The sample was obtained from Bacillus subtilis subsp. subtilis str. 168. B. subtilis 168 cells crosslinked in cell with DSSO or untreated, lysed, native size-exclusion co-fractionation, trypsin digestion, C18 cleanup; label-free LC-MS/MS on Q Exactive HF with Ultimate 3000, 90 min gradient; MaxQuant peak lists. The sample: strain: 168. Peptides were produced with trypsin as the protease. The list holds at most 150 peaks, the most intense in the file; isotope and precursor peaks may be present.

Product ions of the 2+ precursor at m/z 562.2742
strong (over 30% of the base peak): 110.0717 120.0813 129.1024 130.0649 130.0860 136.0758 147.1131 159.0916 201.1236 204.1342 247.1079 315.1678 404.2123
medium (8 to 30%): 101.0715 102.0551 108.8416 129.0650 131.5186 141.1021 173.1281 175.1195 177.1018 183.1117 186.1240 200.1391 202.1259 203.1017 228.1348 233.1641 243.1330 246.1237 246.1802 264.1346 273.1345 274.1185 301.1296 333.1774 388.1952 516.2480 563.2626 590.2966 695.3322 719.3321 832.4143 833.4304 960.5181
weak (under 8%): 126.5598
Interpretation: QYLEWAEGK
P(correct): 0.99
Runners-up: none
Modified residues: none | Chemical formula: C52H74N12O16 | Calculated monoisotopic mass: 1122.5346 Da | Mass error: -0.6 ppm | Cleavages seen: 7 of 8 | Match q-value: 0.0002 | Protein match: Replicative helicase loading/DNA remodeling protein DnaB (dnaB, P07908) | Location: 403-411 | Organism: Bacillus subtilis | Stretches of unproven order: Q1-Y2
Fragment assignments:
| m/z | ion |
|---|---|
| 147.1131 | y1+ |
| 204.1342 | y2+ |
| 333.1774 | y3+ |
| 404.2123 | y4+ |
| 590.2966 | y5+ |
| 719.3321 | y6+ |
| 832.4143 | y7+ |
| 129.1024 | y1-H2O+ |
| 130.0860 | y1-NH3+ |
| 186.1240 | y2-H2O+ |
| 315.1678 | y3-H2O+ |
| 274.1185 | b2-H2O+ |
| 516.2480 | b4-H2O+ |
| 101.0715 | a1+ |
| 264.1346 | a2+ |
| 243.1330 | int. LE |
| 102.0551 | imm. E |
| 136.0758 | imm. Y |
| 159.0916 | imm. W |